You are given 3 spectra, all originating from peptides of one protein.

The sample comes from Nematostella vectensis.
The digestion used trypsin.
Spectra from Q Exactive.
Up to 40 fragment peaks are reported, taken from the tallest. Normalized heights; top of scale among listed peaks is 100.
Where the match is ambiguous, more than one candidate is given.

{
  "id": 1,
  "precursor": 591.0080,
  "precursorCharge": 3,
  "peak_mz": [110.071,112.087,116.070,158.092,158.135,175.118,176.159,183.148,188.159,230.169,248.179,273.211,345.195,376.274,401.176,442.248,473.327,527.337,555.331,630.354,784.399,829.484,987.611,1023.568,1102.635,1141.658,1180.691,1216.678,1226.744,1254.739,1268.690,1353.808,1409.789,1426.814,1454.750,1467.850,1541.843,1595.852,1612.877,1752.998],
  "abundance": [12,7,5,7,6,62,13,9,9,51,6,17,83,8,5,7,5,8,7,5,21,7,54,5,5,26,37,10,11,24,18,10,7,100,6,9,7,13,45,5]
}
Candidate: (+229.16)-DPINDK(+229.16)LVNER, probability 99%
Ions assigned:
175.118	y1 +R
630.354	y5
987.611	y6 +K(+229.16)
1102.635	y7 +D
1216.678	y8 +N
1426.814	y10 +PI
345.195	b1 +(+229.16)-D
442.248	b2 +P
555.331	b3 +I
784.399	b5 +ND
1141.658	b6 +K(+229.16)
1254.739	b7 +L
1353.808	b8 +V
1467.850	b9 +N
158.092	y1-NH3
401.176	y3-NH3
1409.789	y10-NH3
527.337	a3
1226.744	a7
112.087	imm(R-NH3)
230.169	whole tag

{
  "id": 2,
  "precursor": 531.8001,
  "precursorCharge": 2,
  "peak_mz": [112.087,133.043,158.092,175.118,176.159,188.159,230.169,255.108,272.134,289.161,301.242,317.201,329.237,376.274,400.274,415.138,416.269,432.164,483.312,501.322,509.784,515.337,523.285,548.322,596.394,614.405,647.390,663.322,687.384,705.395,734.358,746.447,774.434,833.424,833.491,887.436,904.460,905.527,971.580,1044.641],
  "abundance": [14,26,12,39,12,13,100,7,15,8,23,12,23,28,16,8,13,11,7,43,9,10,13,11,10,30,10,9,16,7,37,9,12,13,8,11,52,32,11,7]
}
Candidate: (+229.16)-VATLC(+57.02)NR, probability 99%
Ions assigned:
175.118	y1 +R
289.161	y2 +N
663.322	y5 +TLC(+57.02)
734.358	y6 +A
329.237	b1 +(+229.16)-V
400.274	b2 +A
501.322	b3 +T
614.405	b4 +L
774.434	b5 +C(+57.02)
158.092	y1-NH3
272.134	y2-NH3
432.164	y3-NH3
483.312	b3-H2O
596.394	b4-H2O
301.242	a1
523.285	parent-NH3++
112.087	imm(R-NH3)
133.043	imm(C(cam))
230.169	whole tag

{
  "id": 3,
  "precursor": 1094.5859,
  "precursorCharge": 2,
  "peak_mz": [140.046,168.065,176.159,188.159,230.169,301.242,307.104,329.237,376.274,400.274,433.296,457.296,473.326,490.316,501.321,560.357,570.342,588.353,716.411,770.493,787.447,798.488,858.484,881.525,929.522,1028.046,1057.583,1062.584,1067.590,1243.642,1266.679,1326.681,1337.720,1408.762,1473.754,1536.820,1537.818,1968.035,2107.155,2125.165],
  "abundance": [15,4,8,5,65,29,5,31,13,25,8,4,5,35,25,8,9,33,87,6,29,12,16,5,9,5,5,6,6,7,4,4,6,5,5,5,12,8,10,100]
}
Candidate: (+229.16)-VATSPLM(+15.99)GEQAAAPEGGK(+229.16), probability 99%
Ions assigned:
376.274	y1 +K(+229.16)
433.296	y2 +G
490.316	y3 +G
716.411	y5 +PE
787.447	y6 +A
858.484	y7 +A
929.522	y8 +A
1057.583	y9 +Q
1243.642	y11 +GE
329.237	b1 +(+229.16)-V
400.274	b2 +A
501.321	b3 +T
588.353	b4 +S
798.488	b6 +PL
1326.681	y12-CH4SO
1536.820	y14-CH4SO
570.342	b4-H2O
881.525	b7-CH4SO
1067.590	b9-CH4SO
1266.679	b11-CH4SO
1337.720	b12-CH4SO
1408.762	b13-CH4SO
301.242	a1
473.326	a3
560.357	a4
770.493	a6
1062.584	parent-CH4SO++
230.169	whole tag

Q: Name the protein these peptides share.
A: Sodium/potassium-transporting ATPase subunit alpha (NEMVEDRAFT_v1g186331, A7S6M1).

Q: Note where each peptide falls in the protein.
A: VATSPLMGEQAAAPEGGK (22-39), VATLCNR (452-458), DPINDKLVNER (882-892).

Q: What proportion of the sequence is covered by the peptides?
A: The protein has 1067 residues and they cover 36 of them (3%).